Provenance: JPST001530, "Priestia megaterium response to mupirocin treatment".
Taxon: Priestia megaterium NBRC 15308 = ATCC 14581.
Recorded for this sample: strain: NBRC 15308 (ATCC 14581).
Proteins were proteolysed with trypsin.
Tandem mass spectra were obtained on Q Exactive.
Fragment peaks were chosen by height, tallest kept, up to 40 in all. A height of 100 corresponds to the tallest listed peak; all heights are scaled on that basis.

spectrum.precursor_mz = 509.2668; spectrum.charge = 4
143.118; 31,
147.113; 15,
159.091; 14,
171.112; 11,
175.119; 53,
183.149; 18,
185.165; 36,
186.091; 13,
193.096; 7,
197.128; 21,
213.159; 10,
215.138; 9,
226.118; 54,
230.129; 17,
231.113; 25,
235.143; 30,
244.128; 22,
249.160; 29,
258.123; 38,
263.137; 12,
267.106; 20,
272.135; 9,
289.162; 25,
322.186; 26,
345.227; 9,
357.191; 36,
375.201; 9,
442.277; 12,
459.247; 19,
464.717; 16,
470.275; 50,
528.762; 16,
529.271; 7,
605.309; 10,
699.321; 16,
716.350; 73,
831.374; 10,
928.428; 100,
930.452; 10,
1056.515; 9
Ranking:
1) QFVLYVLDKPDQEHFR (confidence 99%)
Mods: none
Bonds covered: 8 of 15
Source protein: Ribonuclease P protein component (rnpA, A0A0B6ALB3)
Protein's organism: Priestia megaterium
Precursor neutral mass: 2033.038 Da
Explained peaks: 928.428: y7, 716.350: y5, 175.119: y1, 470.275: b4-H2O, 258.123: b2-H2O, 185.165: int VL-CO, 357.191: b3-H2O, 235.143: int YV-CO, 322.186: y2, 244.128: int DK, 267.106: int EH, 459.247: y3, 230.129: y3++, 464.717: y7++, 528.762: y8++, 699.321: y5-NH3, 263.137: int YV, 213.159: int VL, 930.452: b15++, 831.374: y6, 1056.515: y8, 375.201: b3